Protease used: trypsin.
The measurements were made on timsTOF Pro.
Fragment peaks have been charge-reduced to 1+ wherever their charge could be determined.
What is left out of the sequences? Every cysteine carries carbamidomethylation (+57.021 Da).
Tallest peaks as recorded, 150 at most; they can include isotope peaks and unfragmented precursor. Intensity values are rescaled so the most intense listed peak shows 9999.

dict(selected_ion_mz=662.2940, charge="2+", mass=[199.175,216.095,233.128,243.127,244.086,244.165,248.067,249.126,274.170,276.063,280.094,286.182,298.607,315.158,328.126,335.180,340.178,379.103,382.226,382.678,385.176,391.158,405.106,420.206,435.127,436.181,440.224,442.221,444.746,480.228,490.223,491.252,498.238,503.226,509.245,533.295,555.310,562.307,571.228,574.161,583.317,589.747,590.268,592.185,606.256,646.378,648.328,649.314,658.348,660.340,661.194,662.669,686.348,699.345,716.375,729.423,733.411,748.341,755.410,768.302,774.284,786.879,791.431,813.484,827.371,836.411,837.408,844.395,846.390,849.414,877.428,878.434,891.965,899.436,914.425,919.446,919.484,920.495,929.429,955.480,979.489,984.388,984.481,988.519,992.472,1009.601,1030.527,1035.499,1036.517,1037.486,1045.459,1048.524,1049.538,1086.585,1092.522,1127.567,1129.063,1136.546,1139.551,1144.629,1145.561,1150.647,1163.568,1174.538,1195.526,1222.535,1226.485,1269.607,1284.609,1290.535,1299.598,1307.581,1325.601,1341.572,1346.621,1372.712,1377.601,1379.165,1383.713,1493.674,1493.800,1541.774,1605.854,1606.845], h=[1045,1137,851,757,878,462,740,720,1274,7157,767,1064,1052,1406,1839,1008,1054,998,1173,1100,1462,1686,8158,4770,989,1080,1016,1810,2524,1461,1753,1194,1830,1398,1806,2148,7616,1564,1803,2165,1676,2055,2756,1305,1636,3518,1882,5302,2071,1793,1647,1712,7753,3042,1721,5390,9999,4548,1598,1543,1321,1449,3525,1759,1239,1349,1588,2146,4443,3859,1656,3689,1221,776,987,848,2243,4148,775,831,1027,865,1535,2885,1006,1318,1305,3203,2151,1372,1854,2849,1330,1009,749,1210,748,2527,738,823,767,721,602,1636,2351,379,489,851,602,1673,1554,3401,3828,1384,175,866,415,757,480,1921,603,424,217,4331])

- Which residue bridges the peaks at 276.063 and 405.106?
  The separation is 129.043, consistent with glutamate (E) at residue mass 129.043.

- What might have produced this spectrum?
  CDEWSIISEGK (almost certain, 99%)

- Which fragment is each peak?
    248.067 a2
  276.063 b2
  405.106 b3
  420.206 y4
  533.295 y5
  646.378 y6
  716.375 y7-17
  733.411 y7
  919.484 y8
  1030.527 y9-18
  1048.524 y9
  1145.561 y10-18
  1163.568 y10